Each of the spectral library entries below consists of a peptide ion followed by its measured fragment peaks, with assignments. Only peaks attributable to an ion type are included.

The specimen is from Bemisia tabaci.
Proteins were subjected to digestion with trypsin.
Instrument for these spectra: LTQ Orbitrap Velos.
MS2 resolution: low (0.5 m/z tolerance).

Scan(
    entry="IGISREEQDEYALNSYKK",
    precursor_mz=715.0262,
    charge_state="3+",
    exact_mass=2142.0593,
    mass=[493.90, 514.64, 525.29, 558.38, 579.45, 615.96, 639.38, 640.42, 658.64, 677.56, 679.67, 696.51, 752.46, 753.41, 785.43, 823.44, 824.46, 913.36, 914.27, 930.63, 986.54, 987.48, 999.15, 1015.56, 1028.38, 1029.42, 1157.43, 1158.43],
    intensity=[26, 29, 20, 16, 43, 23, 72, 38, 32, 33, 20, 40, 79, 37, 23, 100, 43, 31, 18, 37, 71, 49, 20, 87, 35, 15, 33, 23],
    annotation=["y(8)²⁺", "b(9)²⁺", "y(4)", "y(9)²⁺", "b(10)²⁺", "y(10)²⁺", "y(5)", "y(5)+i", "y(16)³⁺", "y(17)³⁺", "y(11)²⁺", "b(12)²⁺", "y(6)", "y(6)+i", "b(7)", "y(7)", "y(7)+i", "b(8)", "b(8)+i", "y(15)²⁺", "y(8)", "y(8)+i", "b(17)²⁺", "y(17)²⁺", "b(9)", "b(9)+i", "b(10)", "b(10)+i"]
)
Confidence in the match: very high

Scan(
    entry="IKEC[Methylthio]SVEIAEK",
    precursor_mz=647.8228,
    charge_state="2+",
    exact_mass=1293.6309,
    mass=[242.23, 371.44, 460.43, 461.37, 589.33, 591.44, 607.33, 608.45, 638.98, 706.33, 707.41, 775.39, 776.44, 835.33, 836.44, 924.35, 925.32, 948.47, 1035.36, 1053.29, 1054.30, 1148.35, 1149.42],
    intensity=[6, 10, 8, 1, 9, 53, 4, 1, 16, 4, 2, 11, 4, 5, 2, 32, 13, 5, 6, 100, 40, 5, 3],
    annotation=["b(2)", "b(3)", "y(4)", "y(4)+i", "y(5)", "y(10)²⁺", "b(5)", "b(5)+i", "p-H2O²⁺", "b(6)", "b(6)+i", "y(7)", "y(7)+i", "b(7)", "b(7)+i", "y(8)", "y(8)+i", "b(8)", "y(9)-H2O", "y(9)", "y(9)+i", "b(10)", "b(10)+i"]
)
Confidence in the match: very high

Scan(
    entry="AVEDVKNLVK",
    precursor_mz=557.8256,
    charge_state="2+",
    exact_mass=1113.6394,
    mass=[415.36, 473.04, 514.24, 522.39, 548.92, 601.42, 602.44, 700.46, 701.45, 756.39, 798.38, 815.41, 816.48, 869.42, 870.39, 944.39, 945.44, 968.39, 969.42],
    intensity=[13, 100, 17, 27, 66, 29, 9, 25, 7, 6, 5, 31, 12, 15, 7, 46, 17, 26, 9],
    annotation=["b(4)", "y(4) or y(8)²⁺", "b(5)", "y(9)²⁺", "p-H2O²⁺", "y(5)", "y(5)+i", "y(6)", "y(6)+i", "b(7)", "y(7)-NH3", "y(7)", "y(7)+i", "b(8)", "b(8)+i", "y(8)", "y(8)+i", "b(9)", "b(9)+i"]
)
Confidence in the match: very high